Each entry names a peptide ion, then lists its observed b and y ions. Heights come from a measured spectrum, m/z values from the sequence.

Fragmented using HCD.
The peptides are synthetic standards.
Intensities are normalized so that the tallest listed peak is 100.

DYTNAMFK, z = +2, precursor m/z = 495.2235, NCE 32
147.11 23 y1
279.10 19 b2
294.18 51 y2
380.15 3 b3
425.22 21 y3
496.26 22 y4
565.23 6 b5
610.30 29 y5
711.35 100 y6

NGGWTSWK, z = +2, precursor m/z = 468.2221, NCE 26
147.11 27 y1
172.07 49 b2
229.09 17 b3
333.19 24 y2
354.18 10 y5++
411.20 2 y7++
415.17 5 b4
420.22 51 y3
516.22 2 b5
521.27 100 y4
707.35 52 y5
764.37 65 y6
821.39 76 y7

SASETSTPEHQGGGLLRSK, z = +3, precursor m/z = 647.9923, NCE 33
147.11 1 y1
159.08 33 b2
234.14 2 y2
246.11 11 b3
375.15 3 b4
390.25 3 y3
458.27 2 y9++
476.20 3 b5
503.33 4 y4
526.80 25 y10++
591.32 3 y11++
616.41 1 y5
639.85 100 y12++
673.44 3 y6
690.37 29 y13++
730.46 5 y7
733.89 42 y14++
784.41 88 y15++
787.48 28 y8
848.93 24 y16++
892.45 66 y17++
915.54 20 y9
927.97 2 y18++
1052.60 10 y10
1181.64 4 y11
1278.69 17 y12

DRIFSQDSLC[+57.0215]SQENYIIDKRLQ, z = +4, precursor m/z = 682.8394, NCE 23
147.08 10 y1
260.16 1 y2
272.14 2 b2
310.16 1 b5++
374.19 2 b6++
385.22 4 b3
431.71 8 b7++
473.92 1 y11+++
475.22 17 b8++
502.94 2 y12+++
531.76 4 b9++
532.29 16 b4
544.36 4 y4
556.28 21 y13+++
581.83 4 y9++
593.97 7 y14+++
611.78 2 b10++
619.32 7 b5
622.98 2 y15+++
646.35 11 y10++
659.38 2 y5
661.33 2 y16+++
710.38 12 y11++
747.38 8 b6
753.90 56 y12++
772.47 2 y6
833.91 100 y13++
861.43 1 b21+++
862.41 11 b7
885.55 1 y7
890.46 20 y14++
933.97 8 y15++
949.44 18 b8
991.49 7 y16++
1062.52 10 b9